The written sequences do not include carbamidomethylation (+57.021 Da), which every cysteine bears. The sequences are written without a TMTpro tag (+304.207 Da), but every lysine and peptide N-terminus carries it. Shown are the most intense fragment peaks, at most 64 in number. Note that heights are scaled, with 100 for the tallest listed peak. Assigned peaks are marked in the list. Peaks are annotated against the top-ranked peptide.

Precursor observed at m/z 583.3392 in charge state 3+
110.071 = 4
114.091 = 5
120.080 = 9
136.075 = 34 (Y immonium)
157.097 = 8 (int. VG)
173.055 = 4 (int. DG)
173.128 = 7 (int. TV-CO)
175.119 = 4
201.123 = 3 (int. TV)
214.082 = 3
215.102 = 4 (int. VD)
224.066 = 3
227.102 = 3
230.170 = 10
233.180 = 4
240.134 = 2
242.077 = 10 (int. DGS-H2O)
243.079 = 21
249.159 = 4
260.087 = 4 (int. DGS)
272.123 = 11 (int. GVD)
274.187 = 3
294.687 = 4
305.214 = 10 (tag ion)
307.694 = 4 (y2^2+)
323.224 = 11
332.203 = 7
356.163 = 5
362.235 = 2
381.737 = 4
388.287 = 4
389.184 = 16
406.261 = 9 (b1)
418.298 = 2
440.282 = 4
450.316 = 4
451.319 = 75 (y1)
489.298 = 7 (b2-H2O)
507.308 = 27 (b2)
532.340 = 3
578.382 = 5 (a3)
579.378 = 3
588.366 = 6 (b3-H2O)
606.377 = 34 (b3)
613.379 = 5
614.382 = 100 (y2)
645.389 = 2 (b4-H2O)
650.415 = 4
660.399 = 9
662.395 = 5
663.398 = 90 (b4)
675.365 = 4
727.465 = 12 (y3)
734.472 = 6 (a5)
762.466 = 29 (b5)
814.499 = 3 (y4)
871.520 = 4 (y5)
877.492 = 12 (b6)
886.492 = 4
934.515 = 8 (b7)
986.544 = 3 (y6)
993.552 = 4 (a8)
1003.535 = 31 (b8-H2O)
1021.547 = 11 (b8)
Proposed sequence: TTVGVDGSLYK (confidence 99%)
Formula: C66[13C]14H132N14[15N]4O24; Monoisotopic mass: 1747.0013 Da; Share of listed intensity explained: 77%; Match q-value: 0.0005; Species: Homo sapiens; Precursor neutral mass: 1746.996 Da; Stretches of unproven order: none

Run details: Sample source (organism): Homo sapiens. The digesting enzyme was trypsin. The spectra come from Orbitrap Exploris 480, and fragmentation was by HCD.